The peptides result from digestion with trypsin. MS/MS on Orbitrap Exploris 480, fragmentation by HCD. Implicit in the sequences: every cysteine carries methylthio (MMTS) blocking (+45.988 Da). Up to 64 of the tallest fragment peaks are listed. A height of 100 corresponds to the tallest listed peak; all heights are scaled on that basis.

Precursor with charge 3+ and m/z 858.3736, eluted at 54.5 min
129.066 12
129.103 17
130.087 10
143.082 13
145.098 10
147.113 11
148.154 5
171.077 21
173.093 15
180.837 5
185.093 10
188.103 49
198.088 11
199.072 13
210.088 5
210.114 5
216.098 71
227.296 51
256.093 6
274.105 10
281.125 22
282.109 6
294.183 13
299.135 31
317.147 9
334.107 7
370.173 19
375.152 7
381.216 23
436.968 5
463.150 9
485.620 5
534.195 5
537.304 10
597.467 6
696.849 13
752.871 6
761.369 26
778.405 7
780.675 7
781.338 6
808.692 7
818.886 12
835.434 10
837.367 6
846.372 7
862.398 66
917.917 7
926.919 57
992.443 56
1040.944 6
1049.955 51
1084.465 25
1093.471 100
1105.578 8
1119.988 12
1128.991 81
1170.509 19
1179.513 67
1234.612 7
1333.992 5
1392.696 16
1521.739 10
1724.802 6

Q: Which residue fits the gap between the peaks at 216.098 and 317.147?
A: Subtraction gives 101.049, which matches the residue mass of threonine (T) (101.048).

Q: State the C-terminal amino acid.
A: Lysine, symbol K.

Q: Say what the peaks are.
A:
- 147.113: y(1) +K
- 294.183: y(2) +F
- 381.216: y(3) +S
- 537.304: y(5) +GV
- 778.405: y(8) +PGS
- 835.434: y(9) +G
- 1105.578: y(11) +NR
- 1234.612: y(12) +E
- 1392.696: y(14) +SA
- 696.849: y(14)^2+
- 1521.739: y(15) +E
- 761.369: y(15)^2+
- 818.886: y(16)^2+ +D
- 862.398: y(17)^2+ +S
- 926.919: y(18)^2+ +E
- 992.443: y(19)^2+ +M
- 1049.955: y(20)^2+ +D
- 1093.471: y(21)^2+ +S
- 1128.991: y(22)^2+ +A
- 1179.513: y(23)^2+ +T
- 216.098: b(2) +NT
- 317.147: b(3) +T
- 129.103: y(1)-H2O
- 130.087: y(1)-NH3
- 917.917: y(18)-H2O^2+
- 1040.944: y(20)-H2O^2+
- 1084.465: y(21)-H2O^2+
- 1119.988: y(22)-H2O^2+
- 1170.509: y(23)-H2O^2+
- 198.088: b(2)-H2O
- 199.072: b(2)-NH3
- 299.135: b(3)-H2O
- 370.173: b(4)-H2O
- 188.103: a(2)
- 145.098: TA-CO internal
- 173.093: TA internal
- 256.093: ASD-H2O internal
- 274.105: ASD internal
- 334.107: SDM internal
- 375.152: TASD internal
- 463.150: SDME internal

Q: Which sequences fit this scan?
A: NTTASDMESDESAENRGPGSGVSFK - 0.99

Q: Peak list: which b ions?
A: b2 and b3.

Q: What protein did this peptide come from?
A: Protein SWOLLEN 1 (SWO1, F4JP43), residues 1914 to 1938; the same sequence is also encoded elsewhere (other genes: 4).

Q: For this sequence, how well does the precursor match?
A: Calculated m/z 858.3734 implies an error of +0.2 ppm.

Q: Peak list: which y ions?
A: y1, y2, y3, y5, y8, y9, y11, y12, y14, y15, y16, y17, y18, y19, y20, y21, y22 and y23.